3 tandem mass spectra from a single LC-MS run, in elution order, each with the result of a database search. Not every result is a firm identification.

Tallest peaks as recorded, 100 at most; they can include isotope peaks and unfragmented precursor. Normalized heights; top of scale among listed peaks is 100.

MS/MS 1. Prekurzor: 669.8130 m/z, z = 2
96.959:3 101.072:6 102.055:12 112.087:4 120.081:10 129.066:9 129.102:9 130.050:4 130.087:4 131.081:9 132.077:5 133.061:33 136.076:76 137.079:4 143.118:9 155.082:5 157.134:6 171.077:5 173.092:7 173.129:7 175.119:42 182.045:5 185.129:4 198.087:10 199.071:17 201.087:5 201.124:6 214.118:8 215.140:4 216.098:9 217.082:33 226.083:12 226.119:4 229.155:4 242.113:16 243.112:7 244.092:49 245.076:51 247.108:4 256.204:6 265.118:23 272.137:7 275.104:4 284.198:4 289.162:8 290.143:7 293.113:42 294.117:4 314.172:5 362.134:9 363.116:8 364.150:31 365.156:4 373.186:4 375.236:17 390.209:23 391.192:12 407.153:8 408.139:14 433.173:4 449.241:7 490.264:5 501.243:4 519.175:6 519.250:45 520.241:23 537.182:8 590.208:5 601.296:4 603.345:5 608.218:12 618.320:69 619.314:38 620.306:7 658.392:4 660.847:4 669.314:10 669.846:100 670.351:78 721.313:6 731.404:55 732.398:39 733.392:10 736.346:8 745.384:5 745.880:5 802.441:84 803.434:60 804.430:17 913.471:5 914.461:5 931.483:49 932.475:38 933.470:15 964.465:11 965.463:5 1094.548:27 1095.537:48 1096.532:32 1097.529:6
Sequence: N(+0.98)Q(+0.98)YEALVETNR
Estimated probability: 0.98
Elemental formula: C56H87N15O23
Precursor error: +1.1 ppm
Share of listed intensity explained: 47%
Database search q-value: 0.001
Taxon: Homo sapiens
What each peak is:
802.441 y7
136.076 imm. Y
618.320 y5
731.404 y6
245.076 b2
931.483 y8
519.250 y4
293.113 internal-Q(+0.98)Y
175.119 y1
217.082 a2
364.150 internal-YEA
1094.548 y9
390.209 y3
265.118 internal-Q(+0.98)Y-CO
408.139 b3
102.055 imm. E
608.218 b5
198.087 internal-TN-H2O
216.098 internal-TN
289.162 y2
537.182 b4
272.137 y2-NH3
173.092 internal-EA-CO
519.175 b4-H2O
157.134 internal-AL-CO
914.461 y8-NH3
590.208 b5-H2O
314.172 internal-EAL
913.471 y8-H2O
201.087 internal-EA
501.243 y4-H2O
365.156 internal-YEA iso1
185.129 internal-AL
284.198 internal-ALV
137.079 imm. Y iso1
294.117 internal-Q(+0.98)Y iso1
373.186 y3-NH3
601.296 y5-NH3
112.087 imm. R-NH3

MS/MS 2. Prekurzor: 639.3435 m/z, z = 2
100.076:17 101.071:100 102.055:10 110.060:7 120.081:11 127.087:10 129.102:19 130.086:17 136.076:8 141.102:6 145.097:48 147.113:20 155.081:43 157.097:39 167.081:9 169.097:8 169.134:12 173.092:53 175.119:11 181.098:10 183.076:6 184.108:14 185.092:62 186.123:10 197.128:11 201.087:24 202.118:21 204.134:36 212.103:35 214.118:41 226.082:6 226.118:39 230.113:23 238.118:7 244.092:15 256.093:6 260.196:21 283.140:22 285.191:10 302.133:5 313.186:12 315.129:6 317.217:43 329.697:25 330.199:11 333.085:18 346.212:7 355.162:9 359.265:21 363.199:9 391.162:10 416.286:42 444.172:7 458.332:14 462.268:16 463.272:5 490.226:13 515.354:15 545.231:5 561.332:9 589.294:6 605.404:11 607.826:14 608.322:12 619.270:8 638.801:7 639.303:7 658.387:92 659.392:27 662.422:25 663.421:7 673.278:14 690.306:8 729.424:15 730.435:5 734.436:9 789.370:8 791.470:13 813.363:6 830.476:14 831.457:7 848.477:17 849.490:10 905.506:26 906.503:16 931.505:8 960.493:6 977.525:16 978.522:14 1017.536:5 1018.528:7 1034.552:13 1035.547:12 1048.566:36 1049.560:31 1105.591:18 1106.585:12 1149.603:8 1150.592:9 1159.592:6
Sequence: TAAENE(+57.02)FVVLK
Estimated probability: 0.45
Not ruled out: TAAE(+57.02)NEFVVLK (0.25)
What each peak is (best match):
173.092 b2
145.097 a2
155.081 b2-H2O
226.118 b3-H2O
905.506 y7
359.265 y3
260.196 y2
147.113 y1
129.102 y1-H2O
1105.591 y9
130.086 y1-NH3
906.503 y7 iso1
458.332 y4
673.278 b6
1034.552 y8
791.470 y6
1106.585 y9 iso1
1035.547 y8 iso1
605.404 y5
120.081 imm. F
102.055 imm. E
355.162 b4-H2O
346.212 internal-FVV
315.129 internal-AEN
1159.592 y10-NH3
1017.536 y8-NH3

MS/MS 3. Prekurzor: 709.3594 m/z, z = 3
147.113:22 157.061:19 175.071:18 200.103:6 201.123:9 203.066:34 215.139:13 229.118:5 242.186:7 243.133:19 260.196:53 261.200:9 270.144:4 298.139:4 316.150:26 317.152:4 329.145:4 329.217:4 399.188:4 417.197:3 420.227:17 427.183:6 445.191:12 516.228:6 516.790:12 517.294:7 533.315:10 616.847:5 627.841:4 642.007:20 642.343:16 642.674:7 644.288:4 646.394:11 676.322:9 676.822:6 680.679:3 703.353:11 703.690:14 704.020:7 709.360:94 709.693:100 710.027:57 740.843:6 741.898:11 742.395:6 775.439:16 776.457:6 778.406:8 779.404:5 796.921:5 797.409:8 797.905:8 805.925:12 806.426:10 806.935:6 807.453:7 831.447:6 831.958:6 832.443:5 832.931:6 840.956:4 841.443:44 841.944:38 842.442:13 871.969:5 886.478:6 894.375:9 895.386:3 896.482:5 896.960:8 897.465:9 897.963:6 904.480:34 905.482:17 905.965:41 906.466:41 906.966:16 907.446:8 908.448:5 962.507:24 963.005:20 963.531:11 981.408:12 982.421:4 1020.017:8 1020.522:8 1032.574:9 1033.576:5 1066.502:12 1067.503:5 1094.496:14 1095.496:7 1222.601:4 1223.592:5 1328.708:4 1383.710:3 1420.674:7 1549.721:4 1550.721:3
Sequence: SDLEAQVESLKEELLC(+57.02)LK with a sodium ion in place of a proton (+21.982 Da); the site is not settled
Estimated probability: 0.45
Not ruled out: SDLEAQVESLKEELIC(+57.02)LK with a sodium ion in place of a proton (+21.982 Da) (unlocalised) (0.45)
What each peak is (best match):
709.693 parent^3+ iso1
709.360 parent^3+
710.027 parent^3+ iso2
260.196 y2
841.443 y14^2+
905.965 y15^2+
906.466 y15^2+ iso1
841.944 y14^2+ iso1
904.480 y7
203.066 b2
316.150 b3
962.507 y16^2+
147.113 y1
963.005 y16^2+ iso1
642.007 y16^3+
243.133 internal-LE
175.071 a2
420.227 y3
905.482 y7 iso1
906.966 y15^2+ iso2
642.343 y16^3+ iso1
775.439 y6
703.690 parent-H2O^3+ iso1
1094.496 b10
842.442 y14^2+ iso2
215.139 internal-LE-CO
445.191 b4
981.408 b9
516.790 y8^2+
805.925 y13^2+
1066.502 a10
741.898 y12^2+
703.353 parent-H2O^3+
646.394 y5
806.426 y13^2+ iso1
533.315 y4
676.322 b12^2+
1032.574 y8
894.375 b8
261.200 y2 iso1
897.465 y15-H2O^2+ iso1
201.123 internal-SL
896.960 y15-H2O^2+
1020.017 y17^2+
797.409 y13-NH3^2+
1020.522 y17^2+ iso1
797.905 y13-NH3^2+ iso1
517.294 y8^2+ iso1
1095.496 b10 iso1
242.186 y2-H2O
642.674 y16^3+ iso2
704.020 parent-H2O^3+ iso2
200.103 internal-AQ
742.395 y12^2+ iso1
516.228 b5
740.843 b13^2+
676.822 b12^2+ iso1
832.931 y14-NH3^2+
427.183 b4-H2O
897.963 y15-H2O^2+ iso2
806.935 y13^2+ iso2
796.921 y13-H2O^2+
1067.503 a10 iso1
229.118 internal-DL
616.847 y10^2+
1033.576 y8 iso1
317.152 b3 iso1
298.139 b3-H2O
1222.601 b11
329.217 internal-SLK
329.145 internal-EAQ
644.288 b6
417.197 a4
1383.710 y11
895.386 b8 iso1

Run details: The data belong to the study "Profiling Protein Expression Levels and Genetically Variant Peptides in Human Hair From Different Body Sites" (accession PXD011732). Sampled organism(s): Homo sapiens. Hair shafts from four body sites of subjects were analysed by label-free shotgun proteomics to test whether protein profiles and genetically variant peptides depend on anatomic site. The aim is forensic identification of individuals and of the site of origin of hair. The digestion used trypsin. For these measurements the instrument was Q Exactive and fragmentation was done by HCD.